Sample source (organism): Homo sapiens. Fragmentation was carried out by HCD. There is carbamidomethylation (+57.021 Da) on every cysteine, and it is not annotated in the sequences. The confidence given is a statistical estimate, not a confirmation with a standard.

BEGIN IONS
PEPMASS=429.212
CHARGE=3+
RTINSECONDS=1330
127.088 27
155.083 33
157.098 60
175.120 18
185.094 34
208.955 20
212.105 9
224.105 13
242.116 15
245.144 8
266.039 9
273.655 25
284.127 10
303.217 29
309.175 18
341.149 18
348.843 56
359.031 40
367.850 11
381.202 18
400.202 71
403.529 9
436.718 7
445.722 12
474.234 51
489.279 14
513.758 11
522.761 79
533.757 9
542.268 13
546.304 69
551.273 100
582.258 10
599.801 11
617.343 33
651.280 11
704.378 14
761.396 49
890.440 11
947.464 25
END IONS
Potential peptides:
1. SPGPGEGSAGGEKR 99%
Calculated mass: 1284.6058 Da | Matched intensity: 92% | Cleavages seen: 12 of 13 | From protein: Transcription intermediary factor 1-beta (TRIM28, Q13263) | Location: 19-32 | Order not shown by the fragments: G11-E12
What each peak is: {"y(1)": 175.120, "y(2)": 303.217, "y(4)": 489.279, "y(4)(2+)": 245.144, "y(5)": 546.304, "y(5)(2+)": 273.655, "y(6)": 617.343, "y(6)(2+)": 309.175, "y(7)": 704.378, "y(8)": 761.396, "y(8)(2+)": 381.202, "y(9)": 890.440, "y(9)(2+)": 445.722, "y(10)": 947.464, "y(10)(2+)": 474.234, "y(11)(2+)": 522.761, "y(11)(3+)": 348.843, "y(12)(2+)": 551.273, "y(12)(3+)": 367.850, "y(13)(2+)": 599.801, "y(13)(3+)": 400.202, "b(2)": 185.094, "b(3)": 242.116, "b(7)": 582.258, "y(9)-H2O(2+)": 436.718, "y(11)-H2O(2+)": 513.758, "y(12)-H2O(2+)": 542.268, "b(3)-H2O": 224.105, "b(8)-H2O": 651.280, "a(2)": 157.098, "internal PG-CO": 127.088, "internal PG": 155.083, "internal GPG": 212.105, "internal PGE": 284.127, "internal GPGE": 341.149}